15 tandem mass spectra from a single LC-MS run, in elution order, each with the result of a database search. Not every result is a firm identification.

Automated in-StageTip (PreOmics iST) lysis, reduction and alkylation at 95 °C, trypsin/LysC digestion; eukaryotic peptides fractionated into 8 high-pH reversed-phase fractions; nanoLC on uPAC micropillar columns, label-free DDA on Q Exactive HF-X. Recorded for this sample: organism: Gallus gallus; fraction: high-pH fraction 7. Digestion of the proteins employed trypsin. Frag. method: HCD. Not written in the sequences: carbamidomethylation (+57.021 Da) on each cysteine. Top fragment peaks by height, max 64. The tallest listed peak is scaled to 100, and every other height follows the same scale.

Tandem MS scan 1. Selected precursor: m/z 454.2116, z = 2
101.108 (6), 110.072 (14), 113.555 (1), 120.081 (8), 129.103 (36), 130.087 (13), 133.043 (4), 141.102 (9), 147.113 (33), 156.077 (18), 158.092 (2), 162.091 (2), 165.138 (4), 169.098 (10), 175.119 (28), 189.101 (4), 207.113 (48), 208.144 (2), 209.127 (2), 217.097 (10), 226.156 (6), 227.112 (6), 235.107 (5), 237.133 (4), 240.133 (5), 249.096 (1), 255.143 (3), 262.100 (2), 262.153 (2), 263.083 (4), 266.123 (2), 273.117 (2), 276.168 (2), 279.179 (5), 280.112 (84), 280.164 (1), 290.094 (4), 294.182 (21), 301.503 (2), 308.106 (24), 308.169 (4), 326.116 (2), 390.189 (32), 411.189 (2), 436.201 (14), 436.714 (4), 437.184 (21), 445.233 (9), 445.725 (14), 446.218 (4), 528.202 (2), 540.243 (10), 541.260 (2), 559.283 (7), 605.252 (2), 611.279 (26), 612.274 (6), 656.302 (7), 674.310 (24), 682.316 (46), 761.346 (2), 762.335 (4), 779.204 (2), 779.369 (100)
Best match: no confident match

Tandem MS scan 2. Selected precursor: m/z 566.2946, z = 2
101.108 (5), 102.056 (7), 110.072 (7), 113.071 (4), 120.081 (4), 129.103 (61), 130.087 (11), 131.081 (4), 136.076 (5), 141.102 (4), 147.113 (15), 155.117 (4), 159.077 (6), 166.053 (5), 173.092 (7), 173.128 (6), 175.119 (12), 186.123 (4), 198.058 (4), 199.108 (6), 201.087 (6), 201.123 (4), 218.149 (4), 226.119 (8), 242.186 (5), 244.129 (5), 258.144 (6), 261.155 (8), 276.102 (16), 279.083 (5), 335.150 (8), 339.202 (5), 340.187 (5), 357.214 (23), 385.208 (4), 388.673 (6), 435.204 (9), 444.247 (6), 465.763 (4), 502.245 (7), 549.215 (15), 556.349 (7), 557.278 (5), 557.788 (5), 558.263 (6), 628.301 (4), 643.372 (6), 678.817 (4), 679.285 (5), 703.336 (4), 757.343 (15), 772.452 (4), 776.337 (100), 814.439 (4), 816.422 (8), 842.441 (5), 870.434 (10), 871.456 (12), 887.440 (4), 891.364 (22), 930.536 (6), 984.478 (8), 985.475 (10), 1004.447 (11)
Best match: unidentified
Some peaks fit a peptide that may have been co-isolated: KLDPGSAECR (2+, m/z 566.78): y1 175.12, b2 242.19, y2 335.15, b3 357.21, y6 679.29, y7 776.34, y8 891.36, y9 1004.45

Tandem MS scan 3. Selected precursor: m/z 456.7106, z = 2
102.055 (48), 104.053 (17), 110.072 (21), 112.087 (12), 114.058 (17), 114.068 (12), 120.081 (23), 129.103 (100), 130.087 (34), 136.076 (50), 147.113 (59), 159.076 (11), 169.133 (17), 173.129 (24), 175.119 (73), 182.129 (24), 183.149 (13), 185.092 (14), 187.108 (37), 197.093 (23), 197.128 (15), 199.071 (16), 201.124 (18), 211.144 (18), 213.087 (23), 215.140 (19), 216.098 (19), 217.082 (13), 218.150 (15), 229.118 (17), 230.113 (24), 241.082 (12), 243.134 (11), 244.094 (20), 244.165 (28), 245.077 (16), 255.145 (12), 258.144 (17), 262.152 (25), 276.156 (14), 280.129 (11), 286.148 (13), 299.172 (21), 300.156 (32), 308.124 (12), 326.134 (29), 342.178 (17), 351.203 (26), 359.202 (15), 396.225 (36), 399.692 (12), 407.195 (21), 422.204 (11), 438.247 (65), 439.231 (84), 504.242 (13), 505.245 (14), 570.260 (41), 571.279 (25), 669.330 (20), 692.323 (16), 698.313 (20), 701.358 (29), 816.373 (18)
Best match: NEVYMEK
Reliability: 95%
Fragment ions: imm(E) 102.06, imm(M) 104.05, y1-H2O 129.10, y1-NH3 130.09, imm(Y) 136.08, y1 147.11, a2 216.10, b2 244.09, y2-H2O 258.14, y2 276.16, b3-NH3 326.13, y6++ 399.69, y3 407.20, y4 570.26, y5 669.33

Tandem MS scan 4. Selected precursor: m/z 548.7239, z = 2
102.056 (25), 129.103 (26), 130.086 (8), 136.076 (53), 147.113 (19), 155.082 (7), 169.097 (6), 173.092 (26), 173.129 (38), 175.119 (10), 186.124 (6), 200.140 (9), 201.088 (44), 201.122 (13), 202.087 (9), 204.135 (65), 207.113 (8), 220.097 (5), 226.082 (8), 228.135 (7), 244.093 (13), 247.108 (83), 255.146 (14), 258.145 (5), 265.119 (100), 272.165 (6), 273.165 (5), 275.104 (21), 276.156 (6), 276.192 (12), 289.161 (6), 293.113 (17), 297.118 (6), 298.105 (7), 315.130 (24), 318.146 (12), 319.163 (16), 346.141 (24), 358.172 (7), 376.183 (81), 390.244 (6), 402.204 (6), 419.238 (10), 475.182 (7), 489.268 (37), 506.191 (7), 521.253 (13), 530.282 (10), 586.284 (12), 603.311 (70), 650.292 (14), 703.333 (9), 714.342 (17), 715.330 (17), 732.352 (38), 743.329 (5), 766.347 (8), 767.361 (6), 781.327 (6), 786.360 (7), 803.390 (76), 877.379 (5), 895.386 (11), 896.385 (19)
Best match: EADMETMGGR
Reliability: 85%
Runners-up: another sequence or form - 15%
Fragment ions: a1 102.06, a2 173.09, y1 175.12, b2 201.09, y3 289.16, b3-H2O 298.11, y5 521.25, y6 650.29, y7 781.33
Apparently also in the isolation window: EYAENIGDGK (2+, m/z 548.25): y1 147.11, y2 204.14, b2 293.11, y3 319.16, y4 376.18, y5 489.27, y6 603.31, y7 732.35, y8 803.39

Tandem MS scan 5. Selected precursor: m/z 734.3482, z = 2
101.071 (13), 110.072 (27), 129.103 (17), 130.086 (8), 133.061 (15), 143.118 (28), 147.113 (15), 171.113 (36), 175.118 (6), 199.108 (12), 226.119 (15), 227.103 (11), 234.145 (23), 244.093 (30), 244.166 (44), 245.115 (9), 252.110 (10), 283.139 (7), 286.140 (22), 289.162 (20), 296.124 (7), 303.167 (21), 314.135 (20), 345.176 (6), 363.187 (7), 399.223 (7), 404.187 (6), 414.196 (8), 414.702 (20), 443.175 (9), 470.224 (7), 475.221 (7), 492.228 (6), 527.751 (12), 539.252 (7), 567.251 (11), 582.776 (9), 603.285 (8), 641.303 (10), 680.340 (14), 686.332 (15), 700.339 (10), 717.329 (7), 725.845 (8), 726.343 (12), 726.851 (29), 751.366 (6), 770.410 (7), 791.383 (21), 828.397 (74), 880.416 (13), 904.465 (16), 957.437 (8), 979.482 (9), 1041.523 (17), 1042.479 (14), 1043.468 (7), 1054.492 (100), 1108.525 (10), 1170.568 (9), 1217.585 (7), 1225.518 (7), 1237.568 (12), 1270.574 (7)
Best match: GLDQPEPQQADNR
Reliability: 99%
Fragment ions: imm(Q) 101.07, a2 143.12, b2 171.11, y1 175.12, b3 286.14, y2 289.16, y3 404.19, b4 414.20, y7++ 414.70, y8-H2O++ 470.22, y4 475.22, y9++ 527.75, y10-H2O++ 582.78, y5 603.29, y7 828.40, y8 957.44, y9 1054.49

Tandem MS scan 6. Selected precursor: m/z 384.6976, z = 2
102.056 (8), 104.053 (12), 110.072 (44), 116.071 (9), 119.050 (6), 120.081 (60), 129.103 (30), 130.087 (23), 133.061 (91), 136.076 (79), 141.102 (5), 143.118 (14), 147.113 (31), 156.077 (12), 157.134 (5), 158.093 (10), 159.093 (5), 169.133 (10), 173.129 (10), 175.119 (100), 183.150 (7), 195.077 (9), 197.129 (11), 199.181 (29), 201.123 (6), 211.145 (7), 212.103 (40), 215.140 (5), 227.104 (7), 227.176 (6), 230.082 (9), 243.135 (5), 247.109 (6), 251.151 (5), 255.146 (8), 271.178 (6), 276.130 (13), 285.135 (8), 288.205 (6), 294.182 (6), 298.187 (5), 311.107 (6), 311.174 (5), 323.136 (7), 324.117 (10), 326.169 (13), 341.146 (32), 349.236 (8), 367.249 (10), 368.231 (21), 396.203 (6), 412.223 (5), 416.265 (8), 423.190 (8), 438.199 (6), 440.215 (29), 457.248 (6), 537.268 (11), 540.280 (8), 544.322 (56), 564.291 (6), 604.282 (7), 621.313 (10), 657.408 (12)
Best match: not identified

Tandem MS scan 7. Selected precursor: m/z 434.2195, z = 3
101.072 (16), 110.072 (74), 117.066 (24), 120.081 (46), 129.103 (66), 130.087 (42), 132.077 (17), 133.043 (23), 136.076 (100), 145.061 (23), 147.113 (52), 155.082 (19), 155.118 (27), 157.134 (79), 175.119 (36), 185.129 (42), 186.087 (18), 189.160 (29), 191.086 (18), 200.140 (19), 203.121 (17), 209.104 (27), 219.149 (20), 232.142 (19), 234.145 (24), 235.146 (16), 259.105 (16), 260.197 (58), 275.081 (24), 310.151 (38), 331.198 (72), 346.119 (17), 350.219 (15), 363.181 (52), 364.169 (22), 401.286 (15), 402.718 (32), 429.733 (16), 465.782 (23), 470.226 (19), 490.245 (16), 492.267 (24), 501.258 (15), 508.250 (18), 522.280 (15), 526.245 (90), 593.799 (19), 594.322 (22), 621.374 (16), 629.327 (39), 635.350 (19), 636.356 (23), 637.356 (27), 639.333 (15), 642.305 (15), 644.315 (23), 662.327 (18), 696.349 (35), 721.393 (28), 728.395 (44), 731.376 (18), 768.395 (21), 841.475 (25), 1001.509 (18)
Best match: no confident match

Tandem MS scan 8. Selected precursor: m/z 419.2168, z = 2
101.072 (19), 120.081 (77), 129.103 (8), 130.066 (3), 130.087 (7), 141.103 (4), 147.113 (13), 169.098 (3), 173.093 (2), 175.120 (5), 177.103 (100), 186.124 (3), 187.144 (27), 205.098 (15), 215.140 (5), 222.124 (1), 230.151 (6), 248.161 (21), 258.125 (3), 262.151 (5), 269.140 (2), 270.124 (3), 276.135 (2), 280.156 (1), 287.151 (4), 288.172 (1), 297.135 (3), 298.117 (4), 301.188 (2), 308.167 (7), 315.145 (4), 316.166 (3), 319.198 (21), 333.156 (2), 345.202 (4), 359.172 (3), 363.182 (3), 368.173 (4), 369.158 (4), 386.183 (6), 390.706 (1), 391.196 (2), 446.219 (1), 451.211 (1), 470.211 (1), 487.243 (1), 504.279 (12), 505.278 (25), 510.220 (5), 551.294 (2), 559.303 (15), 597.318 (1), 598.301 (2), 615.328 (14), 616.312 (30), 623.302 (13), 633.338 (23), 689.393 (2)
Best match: GFQWATK
Reliability: 95%
Fragment ions: imm(Q) 101.07, imm(F) 120.08, y1-H2O 129.10, y1-NH3 130.09, y1 147.11, internal AT 173.09, a2 177.10, b2 205.10, y2-H2O 230.15, y2 248.16, internal WA 258.13, internal FQ 276.14, y3-H2O 301.19, y5-H2O++ 308.17, b3-H2O 315.15, y3 319.20, b3 333.16, internal WAT 359.17, internal QWA 386.18, y6++ 390.71, y4 505.28, y5-H2O 615.33, y5-NH3 616.31, y5 633.34

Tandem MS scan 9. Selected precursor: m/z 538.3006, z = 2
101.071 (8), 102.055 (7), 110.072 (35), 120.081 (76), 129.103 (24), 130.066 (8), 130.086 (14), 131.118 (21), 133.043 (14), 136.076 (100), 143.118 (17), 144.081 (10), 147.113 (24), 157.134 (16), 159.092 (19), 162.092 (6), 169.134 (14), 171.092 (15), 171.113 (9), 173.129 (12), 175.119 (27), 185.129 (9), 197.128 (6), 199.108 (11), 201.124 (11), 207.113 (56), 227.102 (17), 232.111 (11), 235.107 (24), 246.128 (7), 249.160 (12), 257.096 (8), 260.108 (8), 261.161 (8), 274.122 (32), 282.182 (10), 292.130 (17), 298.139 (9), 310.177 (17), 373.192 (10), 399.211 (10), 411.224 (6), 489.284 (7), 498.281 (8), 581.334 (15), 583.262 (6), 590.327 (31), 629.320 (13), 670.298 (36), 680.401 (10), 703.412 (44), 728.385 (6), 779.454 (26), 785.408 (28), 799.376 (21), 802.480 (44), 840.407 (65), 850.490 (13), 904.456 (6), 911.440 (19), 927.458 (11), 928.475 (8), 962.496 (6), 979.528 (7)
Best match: LCVITASGVR
Reliability: 95%
Fragment ions: imm(C(cam)) 133.04, y1 175.12, a2 246.13, b2 274.12, b3 373.19, y6 590.33, y7 703.41, y8 802.48

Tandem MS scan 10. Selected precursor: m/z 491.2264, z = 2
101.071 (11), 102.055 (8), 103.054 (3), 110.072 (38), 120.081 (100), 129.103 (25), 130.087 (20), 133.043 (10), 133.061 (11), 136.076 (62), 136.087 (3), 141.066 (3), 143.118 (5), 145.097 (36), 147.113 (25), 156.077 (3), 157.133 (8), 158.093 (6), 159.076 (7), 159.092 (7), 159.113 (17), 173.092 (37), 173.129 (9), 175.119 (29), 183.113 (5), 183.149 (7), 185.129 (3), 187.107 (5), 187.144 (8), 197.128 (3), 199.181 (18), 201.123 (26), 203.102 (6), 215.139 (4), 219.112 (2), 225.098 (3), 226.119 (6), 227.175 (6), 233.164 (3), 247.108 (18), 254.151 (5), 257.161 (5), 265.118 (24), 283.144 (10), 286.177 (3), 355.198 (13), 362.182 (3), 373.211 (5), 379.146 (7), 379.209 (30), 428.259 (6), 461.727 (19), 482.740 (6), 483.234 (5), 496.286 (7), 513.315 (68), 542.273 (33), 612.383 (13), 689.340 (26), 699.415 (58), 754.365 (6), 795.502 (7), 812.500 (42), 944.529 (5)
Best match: EYFYGFR
Reliability: 70%
Runners-up: another sequence or form - 30%
Fragment ions: a1 102.06, imm(F) 120.08, imm(Y) 136.08, y1-NH3 158.09, y1 175.12, a2 265.12, y3-NH3 362.18, y3 379.21, y4 542.27, y5 689.34

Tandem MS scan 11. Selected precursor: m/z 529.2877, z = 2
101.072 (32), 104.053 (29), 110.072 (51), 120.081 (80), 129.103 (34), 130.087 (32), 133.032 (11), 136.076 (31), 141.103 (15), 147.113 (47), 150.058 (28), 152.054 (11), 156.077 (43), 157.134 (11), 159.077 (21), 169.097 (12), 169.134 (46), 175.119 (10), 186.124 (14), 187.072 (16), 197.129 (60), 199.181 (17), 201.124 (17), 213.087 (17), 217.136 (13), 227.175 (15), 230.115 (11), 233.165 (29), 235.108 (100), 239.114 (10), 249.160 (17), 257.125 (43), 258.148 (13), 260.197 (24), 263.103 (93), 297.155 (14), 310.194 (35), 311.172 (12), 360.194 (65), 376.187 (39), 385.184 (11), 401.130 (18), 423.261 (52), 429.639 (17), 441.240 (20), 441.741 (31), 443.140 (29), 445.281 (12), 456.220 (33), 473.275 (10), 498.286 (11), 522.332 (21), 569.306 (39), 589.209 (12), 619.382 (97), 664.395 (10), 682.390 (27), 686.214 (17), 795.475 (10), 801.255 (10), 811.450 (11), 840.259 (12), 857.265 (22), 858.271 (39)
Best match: unknown

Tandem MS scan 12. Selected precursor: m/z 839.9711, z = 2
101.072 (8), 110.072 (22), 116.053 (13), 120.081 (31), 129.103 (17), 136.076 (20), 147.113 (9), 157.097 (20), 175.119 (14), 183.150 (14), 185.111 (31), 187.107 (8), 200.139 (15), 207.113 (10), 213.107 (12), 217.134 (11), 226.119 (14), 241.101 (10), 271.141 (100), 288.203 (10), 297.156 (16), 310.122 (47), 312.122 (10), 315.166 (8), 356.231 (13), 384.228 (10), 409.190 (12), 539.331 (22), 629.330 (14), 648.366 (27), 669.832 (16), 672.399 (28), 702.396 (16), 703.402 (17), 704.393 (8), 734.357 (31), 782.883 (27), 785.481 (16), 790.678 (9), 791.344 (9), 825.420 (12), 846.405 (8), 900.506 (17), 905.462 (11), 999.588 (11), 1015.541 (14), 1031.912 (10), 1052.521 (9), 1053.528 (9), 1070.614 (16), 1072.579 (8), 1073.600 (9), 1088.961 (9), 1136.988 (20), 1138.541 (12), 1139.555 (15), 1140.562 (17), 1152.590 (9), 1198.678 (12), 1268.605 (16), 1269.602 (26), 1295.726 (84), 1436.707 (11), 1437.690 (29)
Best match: none found

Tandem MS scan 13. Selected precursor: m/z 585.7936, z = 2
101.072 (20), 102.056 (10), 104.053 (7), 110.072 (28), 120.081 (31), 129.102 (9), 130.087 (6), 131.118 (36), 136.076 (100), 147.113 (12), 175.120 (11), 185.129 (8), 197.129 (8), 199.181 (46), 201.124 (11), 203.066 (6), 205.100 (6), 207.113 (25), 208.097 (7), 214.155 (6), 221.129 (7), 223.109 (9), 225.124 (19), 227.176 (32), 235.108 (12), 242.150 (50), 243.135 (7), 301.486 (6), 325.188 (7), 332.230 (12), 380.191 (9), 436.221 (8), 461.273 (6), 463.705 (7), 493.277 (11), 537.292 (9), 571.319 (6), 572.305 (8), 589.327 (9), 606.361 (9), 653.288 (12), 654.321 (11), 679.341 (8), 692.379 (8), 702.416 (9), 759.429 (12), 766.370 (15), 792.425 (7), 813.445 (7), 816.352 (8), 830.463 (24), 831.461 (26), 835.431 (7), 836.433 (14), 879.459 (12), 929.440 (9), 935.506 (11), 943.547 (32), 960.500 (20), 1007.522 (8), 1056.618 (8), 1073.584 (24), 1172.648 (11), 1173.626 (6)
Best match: unknown

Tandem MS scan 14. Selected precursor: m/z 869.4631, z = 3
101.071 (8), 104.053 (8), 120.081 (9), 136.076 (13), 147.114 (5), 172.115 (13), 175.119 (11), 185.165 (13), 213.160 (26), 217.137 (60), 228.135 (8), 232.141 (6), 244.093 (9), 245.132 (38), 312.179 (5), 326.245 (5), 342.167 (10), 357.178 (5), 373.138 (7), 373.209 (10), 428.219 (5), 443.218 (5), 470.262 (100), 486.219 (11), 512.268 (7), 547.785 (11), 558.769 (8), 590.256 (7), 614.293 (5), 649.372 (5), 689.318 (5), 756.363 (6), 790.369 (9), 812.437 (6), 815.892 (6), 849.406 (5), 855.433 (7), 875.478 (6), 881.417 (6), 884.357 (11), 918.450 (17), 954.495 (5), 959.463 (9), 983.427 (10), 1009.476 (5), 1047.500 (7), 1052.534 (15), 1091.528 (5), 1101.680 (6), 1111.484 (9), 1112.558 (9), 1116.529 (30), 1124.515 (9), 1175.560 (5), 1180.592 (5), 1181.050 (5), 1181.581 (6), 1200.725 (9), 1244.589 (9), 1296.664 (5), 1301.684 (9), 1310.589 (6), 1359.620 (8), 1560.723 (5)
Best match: unassigned

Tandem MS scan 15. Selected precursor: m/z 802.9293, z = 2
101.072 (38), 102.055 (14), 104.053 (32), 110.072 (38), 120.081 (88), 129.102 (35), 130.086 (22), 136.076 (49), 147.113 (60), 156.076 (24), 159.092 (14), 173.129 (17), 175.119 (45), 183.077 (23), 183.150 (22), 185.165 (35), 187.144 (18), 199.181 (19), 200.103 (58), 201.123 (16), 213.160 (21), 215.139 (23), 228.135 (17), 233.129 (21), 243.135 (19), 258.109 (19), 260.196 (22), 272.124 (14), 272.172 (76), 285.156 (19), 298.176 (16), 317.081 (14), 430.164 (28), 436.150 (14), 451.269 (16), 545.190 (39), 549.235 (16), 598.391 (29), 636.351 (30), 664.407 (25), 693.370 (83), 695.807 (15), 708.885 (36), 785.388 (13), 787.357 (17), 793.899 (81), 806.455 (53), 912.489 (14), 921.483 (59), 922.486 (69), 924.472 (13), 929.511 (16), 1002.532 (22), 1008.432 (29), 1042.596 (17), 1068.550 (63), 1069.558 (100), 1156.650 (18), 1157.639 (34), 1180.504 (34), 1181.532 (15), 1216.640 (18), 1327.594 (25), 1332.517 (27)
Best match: TSSIFDAAVDPIQLK
Reliability: 70%
Runners-up: another sequence or form - 30%
Fragment ions: imm(Q) 101.07, imm(F) 120.08, y1-H2O 129.10, y1-NH3 130.09, y1 147.11, b3-H2O 258.11, y2 260.20, y5 598.39, y13++ 708.89, y11 1216.64
Apparently also in the isolation window: AQSSQDAVSSM(ox)NLFDLGGQYLR (3+, m/z 801.72): y1 175.12, b2 200.10, y3 451.27, y6 693.37, b8 787.36, y7 806.46, y8 921.48, y9 1068.55